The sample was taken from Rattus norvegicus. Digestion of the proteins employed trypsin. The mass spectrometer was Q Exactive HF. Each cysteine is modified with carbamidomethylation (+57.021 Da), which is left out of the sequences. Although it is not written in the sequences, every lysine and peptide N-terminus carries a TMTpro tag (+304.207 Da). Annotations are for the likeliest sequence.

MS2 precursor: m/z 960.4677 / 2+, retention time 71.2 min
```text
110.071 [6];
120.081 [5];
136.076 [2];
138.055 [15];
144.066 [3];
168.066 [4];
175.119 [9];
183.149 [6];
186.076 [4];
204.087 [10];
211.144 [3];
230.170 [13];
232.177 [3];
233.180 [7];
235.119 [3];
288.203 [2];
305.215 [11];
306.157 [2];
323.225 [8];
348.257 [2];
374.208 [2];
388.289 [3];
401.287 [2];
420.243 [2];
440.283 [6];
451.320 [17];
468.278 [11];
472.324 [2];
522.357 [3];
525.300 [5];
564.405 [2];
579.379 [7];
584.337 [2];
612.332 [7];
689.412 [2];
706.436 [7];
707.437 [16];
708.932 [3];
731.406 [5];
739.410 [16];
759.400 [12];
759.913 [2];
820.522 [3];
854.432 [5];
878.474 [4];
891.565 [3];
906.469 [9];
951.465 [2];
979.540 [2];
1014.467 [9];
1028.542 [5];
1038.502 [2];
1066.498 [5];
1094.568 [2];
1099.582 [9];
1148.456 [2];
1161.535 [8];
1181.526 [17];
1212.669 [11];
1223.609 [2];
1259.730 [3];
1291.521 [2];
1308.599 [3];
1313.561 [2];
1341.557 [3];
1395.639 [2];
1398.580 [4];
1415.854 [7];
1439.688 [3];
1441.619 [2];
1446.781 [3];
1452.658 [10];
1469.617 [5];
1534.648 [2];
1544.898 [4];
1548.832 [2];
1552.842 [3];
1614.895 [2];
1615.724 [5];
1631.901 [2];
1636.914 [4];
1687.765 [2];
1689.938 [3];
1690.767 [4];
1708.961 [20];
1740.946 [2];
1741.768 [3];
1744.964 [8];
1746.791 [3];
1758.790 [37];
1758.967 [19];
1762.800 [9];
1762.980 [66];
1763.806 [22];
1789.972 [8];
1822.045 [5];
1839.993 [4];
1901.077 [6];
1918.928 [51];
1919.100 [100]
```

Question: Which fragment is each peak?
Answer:
| m/z | ion |
|---|---|
| 451.320 | y1 +K |
| 522.357 | y2 +A |
| 579.379 | y3 +G |
| 739.410 | y4 +C |
| 854.432 | y5 +D |
| 1014.467 | y6 +C |
| 1161.535 | y7 +F |
| 1308.599 | y8 +F |
| 1395.639 | y9 +S |
| 1452.658 | y10 +G |
| 468.278 | b1 +Y |
| 525.300 | b2 +G |
| 612.332 | b3 +S |
| 759.400 | b4 +F |
| 906.469 | b5 +F |
| 1066.498 | b6 +C |
| 1181.526 | b7 +D |
| 1341.557 | b8 +C |
| 1398.580 | b9 +G |
| 1469.617 | b10 +A |
| 440.283 | a1 |
| 584.337 | a3 |
| 731.406 | a4 |
| 878.474 | a5 |
| 1038.502 | a6 |
| 1313.561 | a8 |
| 1441.619 | a10 |
| 951.465 | parent-H2O++ |
| 120.081 | imm. F |
| 136.076 | imm. Y |
| 305.215 | intact tag |

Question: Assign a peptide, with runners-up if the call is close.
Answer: YGSFFCDCGAK
Confidence: almost certain
Also possible: none in contention

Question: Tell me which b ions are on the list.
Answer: b1, b2, b3, b4, b5, b6, b7, b8, b9 and b10.